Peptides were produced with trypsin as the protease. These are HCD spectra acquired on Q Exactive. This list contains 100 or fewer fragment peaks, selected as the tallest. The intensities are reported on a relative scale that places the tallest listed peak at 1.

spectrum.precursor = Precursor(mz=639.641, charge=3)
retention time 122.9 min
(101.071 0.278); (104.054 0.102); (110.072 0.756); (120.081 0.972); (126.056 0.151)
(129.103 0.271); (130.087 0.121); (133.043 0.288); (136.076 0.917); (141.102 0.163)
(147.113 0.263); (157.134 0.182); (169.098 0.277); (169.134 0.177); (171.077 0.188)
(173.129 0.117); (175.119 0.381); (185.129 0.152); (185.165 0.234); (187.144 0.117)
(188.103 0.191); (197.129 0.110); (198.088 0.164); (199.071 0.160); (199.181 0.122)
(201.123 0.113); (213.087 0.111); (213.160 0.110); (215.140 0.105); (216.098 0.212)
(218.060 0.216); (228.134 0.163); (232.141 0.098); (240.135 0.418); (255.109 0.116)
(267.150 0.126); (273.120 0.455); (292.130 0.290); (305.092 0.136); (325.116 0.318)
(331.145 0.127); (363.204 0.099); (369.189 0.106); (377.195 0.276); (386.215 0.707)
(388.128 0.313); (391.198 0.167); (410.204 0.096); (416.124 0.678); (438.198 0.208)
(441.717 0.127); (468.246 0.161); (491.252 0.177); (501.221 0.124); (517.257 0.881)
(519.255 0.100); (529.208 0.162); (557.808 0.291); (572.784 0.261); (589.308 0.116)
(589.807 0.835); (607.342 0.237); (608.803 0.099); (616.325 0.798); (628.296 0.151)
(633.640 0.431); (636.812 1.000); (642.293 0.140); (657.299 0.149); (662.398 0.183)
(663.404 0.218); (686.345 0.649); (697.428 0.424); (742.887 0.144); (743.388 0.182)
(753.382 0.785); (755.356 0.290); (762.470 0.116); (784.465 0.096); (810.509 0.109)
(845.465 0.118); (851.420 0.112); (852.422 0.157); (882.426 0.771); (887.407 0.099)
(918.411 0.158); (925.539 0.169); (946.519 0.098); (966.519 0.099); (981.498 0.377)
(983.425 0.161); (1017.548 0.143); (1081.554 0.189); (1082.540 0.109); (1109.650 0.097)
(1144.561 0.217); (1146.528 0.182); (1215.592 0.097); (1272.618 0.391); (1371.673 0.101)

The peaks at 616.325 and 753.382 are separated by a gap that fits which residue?
The difference is 137.057, which corresponds to histidine (H), residue mass 137.059.

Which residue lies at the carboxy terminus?
Arginine, R.

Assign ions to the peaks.
y1 +R	175.119
y3 +PN	386.215
y4 +M	517.257
y5 +V	616.325
y6 +H	753.382
y6 2+	377.195
y7 +E	882.426
y7 2+	441.717
y8 +V	981.498
y8 2+	491.252
y9 +Y	1144.561
y9 2+	572.784
y10 +A	1215.592
y11 +G	1272.618
y11 2+	636.812
y12 +V	1371.673
y12 2+	686.345
y13 2+ +L	742.887
y15 2+ +GC(cam)	851.420
b2 +QS	216.098
b3 +G	273.120
y3-NH3	369.189
y11-NH3 2+	628.296
b2-H2O	198.088
b2-NH3	199.071
b3-H2O	255.109
b4-NH3	416.124
b5-NH3	529.208
b8-H2O	755.356
b9-H2O	918.411
b11-H2O	1146.528
b12-H2O 2+	642.293
a1	101.071
a2	188.103
parent-H2O 3+	633.640
int LV-CO	185.165
int LV	213.160
int GC(cam)	218.060
int VGA	228.134
int GAY	292.130
int SGC(cam)	305.092
int GC(cam)L	331.145
int VGAY	391.198
immonium M	104.054
immonium H	110.072
immonium C(cam)	133.043
immonium Y	136.076
y13 2+ iso1	743.388

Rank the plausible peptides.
{"QSGC(cam)LVGAYVEHVMPNR": "99%"}

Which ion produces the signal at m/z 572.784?
m/z 572.784: y9 2+, the last 9 residues (YVEHVMPNR), charge 2+.

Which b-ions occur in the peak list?
b2 and b3.